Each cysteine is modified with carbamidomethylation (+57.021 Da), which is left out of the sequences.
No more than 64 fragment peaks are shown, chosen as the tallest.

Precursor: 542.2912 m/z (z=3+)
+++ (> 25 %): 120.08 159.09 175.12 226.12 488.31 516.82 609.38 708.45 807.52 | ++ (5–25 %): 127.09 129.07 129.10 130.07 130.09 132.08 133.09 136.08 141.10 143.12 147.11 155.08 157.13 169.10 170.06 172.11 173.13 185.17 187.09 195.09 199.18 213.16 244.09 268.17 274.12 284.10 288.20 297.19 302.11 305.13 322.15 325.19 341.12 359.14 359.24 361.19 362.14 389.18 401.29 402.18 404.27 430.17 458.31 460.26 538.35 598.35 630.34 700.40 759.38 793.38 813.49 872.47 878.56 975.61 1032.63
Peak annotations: 175.12 = y1, 288.20 = y2, 401.29 = y3, 538.35 = y4, 609.38 = y5, 708.45 = y6, 807.52 = y7, 404.27 = y7²⁺, 878.56 = y8, 975.61 = y9, 488.31 = y9²⁺, 1032.63 = y10, 516.82 = y10²⁺, 598.35 = y11²⁺, 129.07 = b2, 244.09 = b3, 430.17 = b4, 402.18 = a4, 127.09 = int. GP-CO, 141.10 = int. PA-CO, 155.08 = int. GP, 169.10 = int. PA, 226.12 = int. GPA, 268.17 = int. PAV, 274.12 = int. DW-CO, 302.11 = int. DW, 325.19 = int. GPAV, 359.14 = int. GDW, 389.18 = int. YGPA, 136.08 = imm. Y, 159.09 = imm. W
Leading candidate: AGDWYGPAVVAHILR (99%)
Modifications: none
Molecular formula: C76H113N21O19
Error: -0.2 ppm
Share of listed intensity explained: 71%
Cleavages seen: 13 of 14
Taxon: Homo sapiens
Observed mass: 1623.852 Da

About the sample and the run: Taxonomy: Homo sapiens. Sample conditions: run type: fraction series; strain: HEK293; material: cells; dose: 250 µg peptide; fraction: 06. Proteins were subjected to digestion with trypsin. Tandem mass spectra were obtained by HCD.